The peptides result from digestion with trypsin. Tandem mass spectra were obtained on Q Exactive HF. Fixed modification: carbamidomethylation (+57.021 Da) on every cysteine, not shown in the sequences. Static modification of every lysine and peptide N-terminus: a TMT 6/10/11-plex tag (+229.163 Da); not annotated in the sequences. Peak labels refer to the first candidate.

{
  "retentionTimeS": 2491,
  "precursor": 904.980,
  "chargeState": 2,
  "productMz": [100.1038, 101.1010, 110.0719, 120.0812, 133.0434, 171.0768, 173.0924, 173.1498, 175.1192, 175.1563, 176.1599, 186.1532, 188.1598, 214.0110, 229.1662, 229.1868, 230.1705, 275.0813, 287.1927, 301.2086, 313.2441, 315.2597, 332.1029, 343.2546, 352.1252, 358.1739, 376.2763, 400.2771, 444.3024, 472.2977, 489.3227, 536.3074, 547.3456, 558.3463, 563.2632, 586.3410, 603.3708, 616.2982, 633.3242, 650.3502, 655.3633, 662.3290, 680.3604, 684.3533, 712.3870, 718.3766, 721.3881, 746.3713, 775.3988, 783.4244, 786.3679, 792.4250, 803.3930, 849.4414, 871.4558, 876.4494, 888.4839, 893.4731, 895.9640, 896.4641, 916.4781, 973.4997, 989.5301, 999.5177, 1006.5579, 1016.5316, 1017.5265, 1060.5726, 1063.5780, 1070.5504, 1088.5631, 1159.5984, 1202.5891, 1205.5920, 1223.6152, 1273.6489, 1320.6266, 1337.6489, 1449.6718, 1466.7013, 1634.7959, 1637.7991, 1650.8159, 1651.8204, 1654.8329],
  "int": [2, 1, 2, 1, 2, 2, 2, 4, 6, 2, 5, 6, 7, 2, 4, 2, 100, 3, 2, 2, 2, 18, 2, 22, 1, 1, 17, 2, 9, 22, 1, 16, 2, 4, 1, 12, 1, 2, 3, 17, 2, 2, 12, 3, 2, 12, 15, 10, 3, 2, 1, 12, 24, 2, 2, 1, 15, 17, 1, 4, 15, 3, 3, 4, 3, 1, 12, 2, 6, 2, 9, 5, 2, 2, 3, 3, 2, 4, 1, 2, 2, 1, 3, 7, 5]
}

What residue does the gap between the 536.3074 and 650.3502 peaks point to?
The gap comes to 114.0428. The residue that fits is asparagine (N), residue mass 114.0429.

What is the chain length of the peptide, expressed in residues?
Its length is 12 residues.

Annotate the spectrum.
376.28 = y(1); 536.31 = y(2); 650.35 = y(3); 721.39 = y(4); 792.43 = y(5); 893.47 = y(6); 1006.56 = y(7); 1063.58 = y(8); 1223.62 = y(9); 1337.65 = y(10); 1466.70 = y(11); 343.25 = b(1); 472.30 = b(2); 586.34 = b(3); 746.37 = b(4); 803.39 = b(5); 916.48 = b(6); 1017.53 = b(7); 1088.56 = b(8); 1159.60 = b(9); 1273.65 = b(10); 633.32 = y(3)-NH3; 775.40 = y(5)-NH3; 876.45 = y(6)-NH3; 989.53 = y(7)-NH3; 1205.59 = y(9)-H2O; 1320.63 = y(10)-NH3; 1449.67 = y(11)-NH3; 786.37 = b(5)-NH3; 999.52 = b(7)-H2O; 1070.55 = b(8)-H2O; 315.26 = a(1); 444.30 = a(2); 558.35 = a(3); 718.38 = a(4); 888.48 = a(6); 1060.57 = a(8); 895.96 = parent-H2O^2; 896.46 = parent-NH3^2; 173.09 = internal-TA; 275.08 = internal-NC; 332.10 = internal-NCG; 358.17 = internal-TAAN; 133.04 = immonium C(cam); 230.17 = intact tag

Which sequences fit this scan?
1. LENCGITAANCK, 0.99

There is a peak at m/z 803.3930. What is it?
The peak at m/z 803.3930 is assigned to b(5), which represents the first 5 residues (LENCG), charge 1+.